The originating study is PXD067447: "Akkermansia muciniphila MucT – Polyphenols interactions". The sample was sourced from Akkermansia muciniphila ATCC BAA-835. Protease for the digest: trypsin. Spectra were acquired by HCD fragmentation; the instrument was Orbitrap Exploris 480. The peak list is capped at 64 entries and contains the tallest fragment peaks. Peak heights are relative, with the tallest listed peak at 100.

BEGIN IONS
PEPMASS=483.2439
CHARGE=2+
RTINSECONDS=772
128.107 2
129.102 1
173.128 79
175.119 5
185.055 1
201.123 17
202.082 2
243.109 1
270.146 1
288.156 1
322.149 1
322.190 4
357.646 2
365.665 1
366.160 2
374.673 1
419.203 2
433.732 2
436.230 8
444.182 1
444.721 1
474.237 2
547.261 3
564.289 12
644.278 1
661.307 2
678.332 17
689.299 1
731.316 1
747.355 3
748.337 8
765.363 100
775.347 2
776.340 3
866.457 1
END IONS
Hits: {"SLSNQNFR": "99%"}
Mods: none
Formula: C40H64N14O14
Explained intensity: 92%
Backbone bonds with an ion: 6 of 7
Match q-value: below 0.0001
Taxon: Akkermansia muciniphila
Residues whose order the peaks leave open: S1-L2
Fragment ions:
765.363,y6
173.128,a2
201.123,b2
678.332,y5
564.289,y4
748.337,y6-NH3
436.230,y3
175.119,y1
322.190,y2
547.261,y4-NH3
747.355,y6-H2O
474.237,parent-H2O++
661.307,y5-NH3
202.082,int SN
419.203,y3-NH3
374.673,y6-NH3++
270.146,b3-H2O
288.156,b3
444.182,int SNQN
243.109,int NQ